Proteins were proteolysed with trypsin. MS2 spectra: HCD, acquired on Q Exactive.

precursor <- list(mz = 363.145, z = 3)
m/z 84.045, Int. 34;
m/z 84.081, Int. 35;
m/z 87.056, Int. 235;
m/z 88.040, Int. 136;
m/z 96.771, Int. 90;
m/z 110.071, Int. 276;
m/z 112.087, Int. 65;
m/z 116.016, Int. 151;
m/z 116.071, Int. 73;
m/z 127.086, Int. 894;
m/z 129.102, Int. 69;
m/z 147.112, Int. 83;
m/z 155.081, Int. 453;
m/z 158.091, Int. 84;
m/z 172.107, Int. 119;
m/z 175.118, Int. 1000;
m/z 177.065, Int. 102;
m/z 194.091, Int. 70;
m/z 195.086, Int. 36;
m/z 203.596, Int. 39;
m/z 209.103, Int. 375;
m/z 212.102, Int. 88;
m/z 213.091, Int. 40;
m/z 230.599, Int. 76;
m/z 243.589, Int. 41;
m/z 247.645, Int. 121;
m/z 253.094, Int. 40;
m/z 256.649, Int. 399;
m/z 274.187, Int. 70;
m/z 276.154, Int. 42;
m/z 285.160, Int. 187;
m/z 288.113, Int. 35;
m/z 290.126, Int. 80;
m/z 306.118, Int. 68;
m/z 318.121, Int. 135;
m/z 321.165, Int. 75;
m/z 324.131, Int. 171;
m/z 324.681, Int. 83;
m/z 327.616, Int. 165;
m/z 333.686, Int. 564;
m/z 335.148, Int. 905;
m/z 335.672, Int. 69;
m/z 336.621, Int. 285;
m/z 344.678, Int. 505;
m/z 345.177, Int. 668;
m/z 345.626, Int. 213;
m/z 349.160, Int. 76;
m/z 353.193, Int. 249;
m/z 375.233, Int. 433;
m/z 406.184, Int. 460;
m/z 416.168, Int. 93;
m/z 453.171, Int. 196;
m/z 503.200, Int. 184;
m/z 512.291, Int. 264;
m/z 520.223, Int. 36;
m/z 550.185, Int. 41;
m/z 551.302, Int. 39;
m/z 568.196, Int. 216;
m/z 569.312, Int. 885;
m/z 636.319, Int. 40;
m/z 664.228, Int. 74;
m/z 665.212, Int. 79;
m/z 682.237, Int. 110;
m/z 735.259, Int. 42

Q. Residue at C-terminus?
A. R, that is, arginine.

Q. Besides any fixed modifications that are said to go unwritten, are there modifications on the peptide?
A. Yes, the peptide has carbamidomethylation on C8.

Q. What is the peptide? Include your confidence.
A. {"AHDEDNAC(cam)R": "99%"}

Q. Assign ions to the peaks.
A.
- 84.045: immonium E-H2O
- 87.056: immonium N
- 88.040: immonium D
- 110.071: immonium H
- 112.087: immonium R-NH3
- 158.091: y1-NH3
- 175.118: y1
- 195.086: y3-NH3(2+)
- 203.596: y3(2+)
- 209.103: b2
- 306.118: b3-H2O
- 318.121: y2-NH3
- 324.131: b3
- 335.148: y2
- 406.184: y3
- 453.171: b4
- 503.200: y4-NH3
- 520.223: y4
- 550.185: b5-H2O
- 568.196: b5
- 664.228: b6-H2O
- 665.212: b6-NH3
- 682.237: b6
- 735.259: b7-H2O
Likely interfering peptide: GPGHTVR, charge 2, m/z 362.20; its peaks: b2 155.081, b3 212.102, y2 274.187, b4 349.160, y3 375.233, y4 512.291, y5 569.312